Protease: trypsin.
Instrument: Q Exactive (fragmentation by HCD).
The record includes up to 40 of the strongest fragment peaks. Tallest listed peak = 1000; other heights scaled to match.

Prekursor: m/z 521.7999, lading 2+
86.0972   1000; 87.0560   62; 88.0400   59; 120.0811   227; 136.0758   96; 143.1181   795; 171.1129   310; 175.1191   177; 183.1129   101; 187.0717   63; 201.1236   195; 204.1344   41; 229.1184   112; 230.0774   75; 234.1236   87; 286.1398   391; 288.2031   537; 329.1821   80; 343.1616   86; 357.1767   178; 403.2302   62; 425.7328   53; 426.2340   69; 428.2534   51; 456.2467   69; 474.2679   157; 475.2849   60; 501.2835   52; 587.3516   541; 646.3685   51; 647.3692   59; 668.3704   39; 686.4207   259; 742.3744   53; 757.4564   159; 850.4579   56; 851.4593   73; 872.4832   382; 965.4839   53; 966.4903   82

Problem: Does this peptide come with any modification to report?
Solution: Yes, list carbamidomethylation on E3.

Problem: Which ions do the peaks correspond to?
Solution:
- 86.0972: Imm-L/I
- 88.0400: Imm-D
- 143.1181: a2
- 171.1129: b2
- 175.1191: y1
- 201.1236: int DL-CO
- 229.1184: int DL
- 286.1398: int E[+57.0215]V
- 288.2031: y2
- 329.1821: a3
- 357.1767: b3
- 428.2534: a4
- 456.2467: b4
- 587.3516: y5
- 686.4207: y6
- 872.4832: y7

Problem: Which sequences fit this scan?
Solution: GLE[+57.0215]VDLALR (confidence 0.90)

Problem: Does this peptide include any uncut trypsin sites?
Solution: Zero.

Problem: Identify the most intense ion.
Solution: At m/z 86.0972 the ion is Imm-L/I, which denotes the immonium ion of leucine or isoleucine.

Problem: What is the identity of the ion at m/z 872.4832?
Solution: mz=872.4832; ion=y7; description=the last 7 residues (EVDLALR), charge 1+

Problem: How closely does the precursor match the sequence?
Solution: A theoretical m/z of 521.7982 puts the error at +3.2 ppm.